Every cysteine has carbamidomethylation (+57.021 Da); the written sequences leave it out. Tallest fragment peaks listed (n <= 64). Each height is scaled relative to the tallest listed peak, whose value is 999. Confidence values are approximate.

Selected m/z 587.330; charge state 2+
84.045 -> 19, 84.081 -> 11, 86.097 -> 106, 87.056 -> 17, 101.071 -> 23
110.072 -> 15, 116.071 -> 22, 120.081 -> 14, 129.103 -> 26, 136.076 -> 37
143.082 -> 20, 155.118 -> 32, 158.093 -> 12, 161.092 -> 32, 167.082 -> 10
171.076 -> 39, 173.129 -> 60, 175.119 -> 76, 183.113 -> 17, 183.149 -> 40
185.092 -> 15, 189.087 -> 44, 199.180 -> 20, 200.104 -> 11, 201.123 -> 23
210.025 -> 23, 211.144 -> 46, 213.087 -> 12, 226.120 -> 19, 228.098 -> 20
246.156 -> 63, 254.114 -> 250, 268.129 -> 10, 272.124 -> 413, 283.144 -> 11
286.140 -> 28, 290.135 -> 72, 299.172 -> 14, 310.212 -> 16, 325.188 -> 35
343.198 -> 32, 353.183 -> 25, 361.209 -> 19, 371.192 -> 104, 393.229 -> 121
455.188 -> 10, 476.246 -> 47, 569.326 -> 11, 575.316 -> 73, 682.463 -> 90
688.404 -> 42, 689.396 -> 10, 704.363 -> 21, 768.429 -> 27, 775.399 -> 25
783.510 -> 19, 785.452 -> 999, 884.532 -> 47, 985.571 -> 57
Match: STTVPLVTEAR
Confidence: 0.99
Modified residues: none
Calculated monoisotopic mass: 1172.6401 Da
Share of listed intensity explained: 72%
Bond coverage: 8 of 10
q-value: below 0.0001
Neutral mass: 1172.645 Da
Residues whose order the peaks leave open: S1-T2, T8-E9
Assigned peaks:
175.119 y1
246.156 y2
476.246 y4
575.316 y5
688.404 y6
785.452 y7
393.229 y7(2+)
985.571 y9
189.087 b2
290.135 b3
158.093 y1-17
768.429 y7-17
171.076 b2-18
272.124 b3-18
371.192 b4-18
161.092 a2
173.129 int(TV-28)
183.113 int(TV-18)
183.149 int(PL-28)
201.123 int(TV)
211.144 int(PL)
310.212 int(VPL)
84.045 imm. E-18
86.097 imm. L/I

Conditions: The analysed material came from Burkholderia sp. H5.7(2011). Conditions of this sample: strain: SRS-46; genome: SAMN08567954; material: cells; treatment: untreated (no uranium); dose: 0 µM uranium; time: 1 day; medium: 4 M medium with 0.04% yeast extract. Cleaved with trypsin. Instrument | Q Exactive.